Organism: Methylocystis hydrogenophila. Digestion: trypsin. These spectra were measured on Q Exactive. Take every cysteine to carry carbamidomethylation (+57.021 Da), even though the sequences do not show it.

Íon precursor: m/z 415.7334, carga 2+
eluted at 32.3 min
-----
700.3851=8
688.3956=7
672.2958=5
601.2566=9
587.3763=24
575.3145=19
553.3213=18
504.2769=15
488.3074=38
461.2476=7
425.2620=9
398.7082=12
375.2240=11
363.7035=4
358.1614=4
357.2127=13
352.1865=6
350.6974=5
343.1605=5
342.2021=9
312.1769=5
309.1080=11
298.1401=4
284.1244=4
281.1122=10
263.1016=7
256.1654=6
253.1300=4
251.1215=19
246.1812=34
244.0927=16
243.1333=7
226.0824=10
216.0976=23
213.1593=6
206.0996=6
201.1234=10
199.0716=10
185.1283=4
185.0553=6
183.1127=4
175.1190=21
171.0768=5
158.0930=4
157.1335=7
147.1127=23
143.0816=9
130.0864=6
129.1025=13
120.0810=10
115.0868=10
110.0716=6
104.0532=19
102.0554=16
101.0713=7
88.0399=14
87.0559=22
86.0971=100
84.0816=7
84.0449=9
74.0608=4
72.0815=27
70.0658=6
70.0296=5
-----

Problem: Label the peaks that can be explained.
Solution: y(1) (147.1127); y(2) (246.1812); y(3) (375.2240); y(4) (488.3074); y(5) (587.3763); b(2) (244.0927); b(3) (343.1605); y(1)-H2O (129.1025); y(1)-NH3 (130.0864); y(3)-H2O (357.2127); b(2)-H2O (226.0824); a(1) (87.0559); a(2) (216.0976); internal VL (213.1593); internal LE (243.1333); internal EVL (342.2021); immonium V (72.0815); immonium E-H2O (84.0449); immonium K-NH3 (84.0816); immonium L/I (86.0971); immonium E (102.0554)

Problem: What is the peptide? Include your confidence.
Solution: NEVLEVK
Estimated confidence: secure
Could also be: none in contention

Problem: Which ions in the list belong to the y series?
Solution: y1, y2, y3, y4 and y5.

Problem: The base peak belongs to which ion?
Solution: m/z 86.0971, ion immonium L/I, the immonium ion of leucine or isoleucine.

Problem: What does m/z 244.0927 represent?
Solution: The peak at m/z 244.0927 belongs to b(2), i.e. the first 2 residues (NE), charge 1+.

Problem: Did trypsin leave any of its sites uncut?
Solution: Missed cleavages: none.